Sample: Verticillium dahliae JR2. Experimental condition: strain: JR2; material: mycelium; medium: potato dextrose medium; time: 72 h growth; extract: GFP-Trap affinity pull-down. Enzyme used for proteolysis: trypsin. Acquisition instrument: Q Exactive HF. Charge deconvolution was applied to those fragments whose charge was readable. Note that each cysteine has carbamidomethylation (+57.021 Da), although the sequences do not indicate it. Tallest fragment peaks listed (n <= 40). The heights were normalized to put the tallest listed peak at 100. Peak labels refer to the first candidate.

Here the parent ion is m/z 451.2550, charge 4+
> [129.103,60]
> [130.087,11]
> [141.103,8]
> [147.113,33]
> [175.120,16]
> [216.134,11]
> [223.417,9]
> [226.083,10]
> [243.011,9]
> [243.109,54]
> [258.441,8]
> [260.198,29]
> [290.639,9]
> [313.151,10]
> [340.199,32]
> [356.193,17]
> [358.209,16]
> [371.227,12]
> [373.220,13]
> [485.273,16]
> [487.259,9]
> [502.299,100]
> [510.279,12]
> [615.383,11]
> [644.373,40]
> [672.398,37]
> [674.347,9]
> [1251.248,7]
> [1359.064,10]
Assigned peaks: y1+ +K at 147.113, y2+ +L at 260.198, y4+ +NQ at 502.299, y5+ +I at 615.383, y6+ +G at 672.398, b4+ at 358.209, y1-H2O+ at 129.103, y1-NH3+ at 130.087, y3-NH3+ at 371.227, y4-NH3+ at 485.273, b4-H2O+ at 340.199, internal NQ at 243.109, internal PTN at 313.151, internal INQ at 356.193
ID: KGATFGKPTNQGINQLK 90%
Formula: C79H132N24O24; Calculated mass: 1800.9846 Da; Matched intensity: 71%; Bonds covered: 6 of 16; Measured neutral mass: 1800.991 Da